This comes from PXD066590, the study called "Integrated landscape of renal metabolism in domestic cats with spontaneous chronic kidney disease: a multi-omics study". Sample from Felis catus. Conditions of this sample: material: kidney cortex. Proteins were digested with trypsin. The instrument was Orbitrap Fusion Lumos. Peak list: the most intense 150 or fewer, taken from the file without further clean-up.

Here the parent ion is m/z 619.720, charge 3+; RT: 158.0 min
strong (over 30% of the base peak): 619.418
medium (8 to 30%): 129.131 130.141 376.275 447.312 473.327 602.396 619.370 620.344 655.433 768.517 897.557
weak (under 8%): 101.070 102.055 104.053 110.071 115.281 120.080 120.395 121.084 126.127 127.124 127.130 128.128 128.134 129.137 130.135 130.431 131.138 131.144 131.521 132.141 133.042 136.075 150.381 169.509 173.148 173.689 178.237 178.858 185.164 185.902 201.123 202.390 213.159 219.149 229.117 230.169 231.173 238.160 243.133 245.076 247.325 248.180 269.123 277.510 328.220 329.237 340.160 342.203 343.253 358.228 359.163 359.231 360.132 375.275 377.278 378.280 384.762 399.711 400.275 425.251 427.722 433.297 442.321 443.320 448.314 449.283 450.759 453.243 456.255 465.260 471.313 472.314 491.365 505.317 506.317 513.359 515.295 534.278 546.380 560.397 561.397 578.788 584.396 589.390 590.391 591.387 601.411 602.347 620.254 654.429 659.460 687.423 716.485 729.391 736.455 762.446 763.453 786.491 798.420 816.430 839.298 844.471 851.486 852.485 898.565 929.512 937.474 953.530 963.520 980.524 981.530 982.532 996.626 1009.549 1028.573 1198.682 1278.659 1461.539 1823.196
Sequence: (+229.16)-VGEDVSLVLGIVAK(+229.16)
Chance of being right: 0.99
Formula: C79[13C]8H151N17[15N]2O24
Intensity explained: 26%
Backbone bonds with an ion: 12 of 13
Protein: NLR family member X1 (NLRX1, A0ABI7XRU9)
Species: Felis catus
Residues the ladder does not order: D4-V5
What each peak is: Imm-E 102.055, tag reporter 126.127, tag reporter 127.124, tag reporter 127.130, tag reporter 128.128, tag reporter 128.134, tag reporter 129.131, tag reporter 129.137, tag reporter 130.135, tag reporter 130.141, tag reporter 131.138, tag reporter 131.144, tag reporter isotope 132.141, intact tag 230.169, intact tag isotope 231.173, b1 329.237, y1 376.275, y1 isotope 377.278, y2 447.312, y2 isotope 448.314, b3 515.295, y3 546.380, y4 659.460, y5 716.485, b5 729.391, y12^2 736.455, b6-H2O 798.420, b6 816.430, b7 929.512, b8 1028.573, b10 1198.682